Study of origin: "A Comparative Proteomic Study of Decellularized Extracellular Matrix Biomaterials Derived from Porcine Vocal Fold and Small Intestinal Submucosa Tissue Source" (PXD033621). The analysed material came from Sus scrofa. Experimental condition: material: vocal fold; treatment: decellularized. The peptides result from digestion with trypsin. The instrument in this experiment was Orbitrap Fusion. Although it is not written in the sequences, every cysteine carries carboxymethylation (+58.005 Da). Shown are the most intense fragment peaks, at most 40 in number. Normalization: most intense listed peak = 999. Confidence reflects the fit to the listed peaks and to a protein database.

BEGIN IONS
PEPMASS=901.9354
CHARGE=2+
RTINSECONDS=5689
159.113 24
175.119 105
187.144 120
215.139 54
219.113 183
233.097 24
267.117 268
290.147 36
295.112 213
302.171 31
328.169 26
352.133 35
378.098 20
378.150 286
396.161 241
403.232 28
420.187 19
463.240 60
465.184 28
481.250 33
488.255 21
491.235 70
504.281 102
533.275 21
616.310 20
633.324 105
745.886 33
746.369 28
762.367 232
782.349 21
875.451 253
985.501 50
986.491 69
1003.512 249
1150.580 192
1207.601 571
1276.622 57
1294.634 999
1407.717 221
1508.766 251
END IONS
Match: YMTISGFQIEETIDR (confidence 99%)
Precursor error: +0.3 ppm | Backbone bonds with an ion: 13 of 14 | Precursor neutral mass: 1801.856 Da
Peak annotations: 175.12 = y1; 187.14 = internal-TI-28; 215.14 = internal-TI; 233.10 = internal-MT; 267.12 = a2; 290.15 = y2; 295.11 = b2; 302.17 = internal-TIS; 378.15 = b3-18; 396.16 = b3; 403.23 = y3; 420.19 = internal-SGFQ; 491.24 = b4-18; 504.28 = y4; 633.32 = y5; 745.89 = y13-18(2+); 746.37 = y13-17(2+); 762.37 = y6; 875.45 = y7; 985.50 = y8-18; 986.49 = y8-17; 1003.51 = y8; 1150.58 = y9; 1207.60 = y10; 1276.62 = y11-18; 1294.63 = y11; 1407.72 = y12; 1508.77 = y13